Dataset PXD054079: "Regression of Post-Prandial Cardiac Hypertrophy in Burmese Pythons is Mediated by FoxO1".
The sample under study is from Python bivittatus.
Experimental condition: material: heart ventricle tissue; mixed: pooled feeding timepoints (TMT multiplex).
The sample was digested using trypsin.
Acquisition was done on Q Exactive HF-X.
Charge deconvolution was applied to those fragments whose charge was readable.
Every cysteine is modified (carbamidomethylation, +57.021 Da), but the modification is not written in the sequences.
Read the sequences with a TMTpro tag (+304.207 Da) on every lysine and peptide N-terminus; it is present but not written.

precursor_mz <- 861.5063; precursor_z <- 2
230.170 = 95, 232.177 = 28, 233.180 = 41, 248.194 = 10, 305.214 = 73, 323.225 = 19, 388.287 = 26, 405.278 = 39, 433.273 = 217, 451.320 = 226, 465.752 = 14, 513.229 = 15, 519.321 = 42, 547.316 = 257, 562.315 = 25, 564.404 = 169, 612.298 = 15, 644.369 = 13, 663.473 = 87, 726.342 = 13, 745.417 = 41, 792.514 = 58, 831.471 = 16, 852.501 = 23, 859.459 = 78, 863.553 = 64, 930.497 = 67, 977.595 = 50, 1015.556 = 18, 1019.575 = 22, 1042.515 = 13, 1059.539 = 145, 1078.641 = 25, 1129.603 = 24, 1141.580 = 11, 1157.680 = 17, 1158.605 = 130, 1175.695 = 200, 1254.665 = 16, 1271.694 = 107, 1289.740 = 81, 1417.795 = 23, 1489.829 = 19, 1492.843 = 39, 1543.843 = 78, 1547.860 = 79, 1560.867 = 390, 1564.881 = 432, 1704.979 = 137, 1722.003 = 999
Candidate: QNPTNAEVLK
Confidence: secure, 99%
Next best: nothing close
PTMs: only the fixed ones
Molecular formula: C63[13C]14H130N16[15N]4O23
Theoretical neutral mass: 1720.9969 Da
Error: +0.7 ppm
Matched intensity: 68%
Bonds covered: 9 of 9
From protein: Calglandulin (MYL4, A0A9F2NPL7)
Species: Python bivittatus
Precursor neutral mass: 1720.998 Da
Peptide ends: one end was not made by the enzyme
Residues whose order the peaks leave open: none
Marked peaks:
305.21: tag ion
405.28: a1
433.27: b1
451.32: y1
513.23: int PTNAE
519.32: a2
547.32: b2
564.40: y2
612.30: int PTNAEV
644.37: b3
663.47: y3
745.42: b4
792.51: y4
852.50: prec-H2O++
859.46: b5
863.55: y5
930.50: b6
977.60: y6
1042.52: b7-NH3
1059.54: b7
1078.64: y7
1141.58: b8-NH3
1157.68: y8-H2O
1158.61: b8
1175.70: y8
1254.67: b9-NH3
1271.69: b9
1289.74: y9
1722.00: prec